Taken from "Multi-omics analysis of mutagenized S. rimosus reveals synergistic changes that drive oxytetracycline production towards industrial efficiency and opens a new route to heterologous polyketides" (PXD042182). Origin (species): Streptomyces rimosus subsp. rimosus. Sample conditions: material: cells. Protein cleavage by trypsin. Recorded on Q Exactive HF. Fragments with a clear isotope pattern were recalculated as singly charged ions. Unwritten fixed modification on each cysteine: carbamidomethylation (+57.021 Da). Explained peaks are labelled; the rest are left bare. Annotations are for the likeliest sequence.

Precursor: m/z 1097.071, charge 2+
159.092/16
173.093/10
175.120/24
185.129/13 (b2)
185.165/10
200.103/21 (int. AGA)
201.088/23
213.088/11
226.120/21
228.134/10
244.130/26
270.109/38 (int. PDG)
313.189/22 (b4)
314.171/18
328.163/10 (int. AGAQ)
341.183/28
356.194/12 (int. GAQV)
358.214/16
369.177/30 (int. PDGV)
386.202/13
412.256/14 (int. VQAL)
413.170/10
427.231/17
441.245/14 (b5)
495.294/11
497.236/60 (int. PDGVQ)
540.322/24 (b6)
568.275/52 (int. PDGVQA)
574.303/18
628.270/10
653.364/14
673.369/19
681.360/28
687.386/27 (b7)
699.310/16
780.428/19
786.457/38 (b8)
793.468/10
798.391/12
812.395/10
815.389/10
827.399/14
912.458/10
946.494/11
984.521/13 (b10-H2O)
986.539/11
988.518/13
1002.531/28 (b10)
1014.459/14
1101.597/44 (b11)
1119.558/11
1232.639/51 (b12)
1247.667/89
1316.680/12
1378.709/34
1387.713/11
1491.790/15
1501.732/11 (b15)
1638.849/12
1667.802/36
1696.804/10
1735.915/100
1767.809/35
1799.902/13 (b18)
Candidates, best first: {"IAGAQVFVSEVMPDGVQALVY": "confident"}
Modified residues: none; Theoretical neutral mass: 2192.1187 Da; Backbone bonds with an ion: 11 of 20; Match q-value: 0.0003; From protein: DsrE/DsrF-like family protein (SRIMR7_16620, A0ABY3Z0G1); Position in protein: 101-121; Species: Streptomyces rimosus; Precursor neutral mass: 2192.127 Da; Order not fixed by the main ion series: I1-A2, G3-A4, S9-E10, P13-G15, V16-A18, L19-Y21